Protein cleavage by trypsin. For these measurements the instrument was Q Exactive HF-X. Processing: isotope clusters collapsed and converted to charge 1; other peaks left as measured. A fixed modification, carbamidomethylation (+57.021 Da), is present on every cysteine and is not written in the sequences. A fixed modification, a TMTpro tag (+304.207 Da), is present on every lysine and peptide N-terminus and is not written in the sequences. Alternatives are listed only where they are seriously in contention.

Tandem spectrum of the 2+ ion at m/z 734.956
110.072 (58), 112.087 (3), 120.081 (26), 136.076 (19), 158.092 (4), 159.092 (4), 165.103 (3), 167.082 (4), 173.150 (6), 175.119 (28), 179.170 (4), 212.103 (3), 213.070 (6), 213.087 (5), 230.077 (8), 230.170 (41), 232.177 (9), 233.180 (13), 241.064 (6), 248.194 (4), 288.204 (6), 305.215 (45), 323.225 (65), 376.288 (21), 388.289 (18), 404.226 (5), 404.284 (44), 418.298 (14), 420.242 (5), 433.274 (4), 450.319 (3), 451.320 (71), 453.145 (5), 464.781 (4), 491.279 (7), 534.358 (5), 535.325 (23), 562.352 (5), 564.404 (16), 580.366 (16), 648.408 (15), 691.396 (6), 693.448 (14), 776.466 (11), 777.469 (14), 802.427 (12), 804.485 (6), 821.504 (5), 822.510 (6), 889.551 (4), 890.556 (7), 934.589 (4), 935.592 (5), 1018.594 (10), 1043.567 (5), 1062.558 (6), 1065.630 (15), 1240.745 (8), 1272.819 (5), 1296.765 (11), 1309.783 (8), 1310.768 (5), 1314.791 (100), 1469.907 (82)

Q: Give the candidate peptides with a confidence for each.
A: VMLQLEK
Probability: 0.99

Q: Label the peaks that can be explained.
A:
- 305.215: cleaved tag
- 376.288: a_1
- 404.284: b_1
- 451.320: y_1
- 535.325: b_2
- 562.352: y_2-H2O
- 580.366: y_2
- 648.408: b_3
- 693.448: y_3
- 776.466: b_4
- 804.485: y_4-NH3
- 821.504: y_4
- 889.551: b_5
- 934.589: y_5
- 1018.594: b_6
- 1065.630: y_6

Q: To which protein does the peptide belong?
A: inositol-polyphosphate 5-phosphatase (LOC103066865, A0A9F2R6C9), residues 26 to 32.

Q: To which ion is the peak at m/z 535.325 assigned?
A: m/z 535.325 represents b_2, namely the first 2 residues (VM), charge 1+.